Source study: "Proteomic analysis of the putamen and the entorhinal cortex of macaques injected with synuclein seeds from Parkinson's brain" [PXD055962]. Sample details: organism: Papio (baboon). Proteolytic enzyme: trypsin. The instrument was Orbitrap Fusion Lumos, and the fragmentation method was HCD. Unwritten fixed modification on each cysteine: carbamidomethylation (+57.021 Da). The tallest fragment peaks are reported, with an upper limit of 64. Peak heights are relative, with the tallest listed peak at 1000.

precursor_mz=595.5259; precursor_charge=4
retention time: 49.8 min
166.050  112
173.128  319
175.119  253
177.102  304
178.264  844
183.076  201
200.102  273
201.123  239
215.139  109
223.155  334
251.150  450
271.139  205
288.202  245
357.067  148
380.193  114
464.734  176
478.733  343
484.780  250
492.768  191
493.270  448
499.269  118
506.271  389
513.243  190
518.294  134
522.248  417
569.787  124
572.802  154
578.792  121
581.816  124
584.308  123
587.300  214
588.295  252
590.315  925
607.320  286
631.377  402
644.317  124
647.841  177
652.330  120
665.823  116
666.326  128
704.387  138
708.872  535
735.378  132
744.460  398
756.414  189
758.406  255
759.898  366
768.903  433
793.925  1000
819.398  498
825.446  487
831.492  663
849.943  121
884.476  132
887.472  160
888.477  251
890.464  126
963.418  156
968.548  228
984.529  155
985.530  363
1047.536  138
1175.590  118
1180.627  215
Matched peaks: {"175.119": "y1", "588.295": "y4", "665.823": "y11^2", "201.123": "b2", "173.128": "a2", "666.326": "y11^2 isotope"}
Best hit: TVM(+15.99)AHGCYLSAEELNVFHER, probability 0.60; else other, probability 0.40